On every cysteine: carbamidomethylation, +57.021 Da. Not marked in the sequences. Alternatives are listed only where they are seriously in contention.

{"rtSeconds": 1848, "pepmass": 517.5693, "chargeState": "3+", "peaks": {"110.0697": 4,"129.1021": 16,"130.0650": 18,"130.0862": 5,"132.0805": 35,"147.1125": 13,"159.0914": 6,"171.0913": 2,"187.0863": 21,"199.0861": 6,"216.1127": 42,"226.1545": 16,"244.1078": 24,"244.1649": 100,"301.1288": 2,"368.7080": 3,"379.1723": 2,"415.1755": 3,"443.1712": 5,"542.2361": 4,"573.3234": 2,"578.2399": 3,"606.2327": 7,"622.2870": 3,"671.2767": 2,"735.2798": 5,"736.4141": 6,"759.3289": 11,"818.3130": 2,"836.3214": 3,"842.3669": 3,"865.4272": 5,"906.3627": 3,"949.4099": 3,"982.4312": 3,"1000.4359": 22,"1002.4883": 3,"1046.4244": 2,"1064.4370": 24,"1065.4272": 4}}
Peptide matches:
1. GWSAM(ox)HYETLDPK	0.99
Explained intensity: 55%
Cleavages seen: 6 of 12
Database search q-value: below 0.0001
From protein: Fe2OG dioxygenase domain-containing protein (SMACR_04050, A0A8S8ZRS4)
Residues: 80-92
Species: Sordaria macrospora
Observed mass: 1549.686 Da
Order not shown by the fragments: G1-W2, S3-M5, Y7-E8, T9-D11
Peaks accounted for:
| m/z | ion |
|---|---|
| 110.0697 | immonium H |
| 129.1021 | y1-H2O+ |
| 130.0862 | y1-NH3+ |
| 147.1125 | y1+ |
| 159.0914 | immonium W |
| 216.1127 | a2+ |
| 226.1545 | y2-H2O+ |
| 244.1078 | b2+ |
| 244.1649 | y2+ |
| 301.1288 | internal HY |
| 443.1712 | internal SAM(ox)H |
| 573.3234 | y5+ |
| 865.4272 | y7+ |
| 1002.4883 | y8+ |

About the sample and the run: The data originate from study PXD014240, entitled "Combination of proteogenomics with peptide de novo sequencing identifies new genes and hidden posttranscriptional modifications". Origin (species): Sordaria macrospora. Sample details: strain: R19027 (wild type); genotype: wild type; genome: PRJNA391581; material: mycelium; time: 7 days; medium: BMM liquid medium; method: trypsin digestion, pH 8. Peptides were generated by digestion with trypsin.